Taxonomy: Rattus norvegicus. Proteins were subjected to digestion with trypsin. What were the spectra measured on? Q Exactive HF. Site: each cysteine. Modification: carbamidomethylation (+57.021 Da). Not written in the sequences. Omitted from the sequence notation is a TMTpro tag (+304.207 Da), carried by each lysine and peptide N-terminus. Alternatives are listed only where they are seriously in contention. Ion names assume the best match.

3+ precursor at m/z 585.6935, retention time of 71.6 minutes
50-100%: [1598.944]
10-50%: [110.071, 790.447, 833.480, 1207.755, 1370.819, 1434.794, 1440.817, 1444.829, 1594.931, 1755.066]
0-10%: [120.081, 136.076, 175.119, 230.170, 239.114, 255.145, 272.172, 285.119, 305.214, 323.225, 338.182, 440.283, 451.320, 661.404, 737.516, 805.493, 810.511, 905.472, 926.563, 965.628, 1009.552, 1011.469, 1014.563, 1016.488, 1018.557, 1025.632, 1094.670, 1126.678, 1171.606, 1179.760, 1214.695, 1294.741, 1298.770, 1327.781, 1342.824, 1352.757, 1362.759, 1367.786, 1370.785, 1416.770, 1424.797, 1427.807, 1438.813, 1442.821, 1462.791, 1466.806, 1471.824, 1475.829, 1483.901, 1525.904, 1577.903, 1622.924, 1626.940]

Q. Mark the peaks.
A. 175.119 = y1, 272.172 = y2, 661.404 = y5, 790.447 = y6, 905.472 = y7, 1018.557 = y8, 737.516 = b1, 965.628 = b3, 1094.670 = b4, 1207.755 = b5, 1370.819 = b6, 1483.901 = b7, 255.145 = y2-NH3, 1179.760 = a5, 1342.824 = a6, 1755.066 = parent, 136.076 = Y immonium, 305.214 = intact tag

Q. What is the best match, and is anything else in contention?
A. {"KIDELYLPR": "very high"}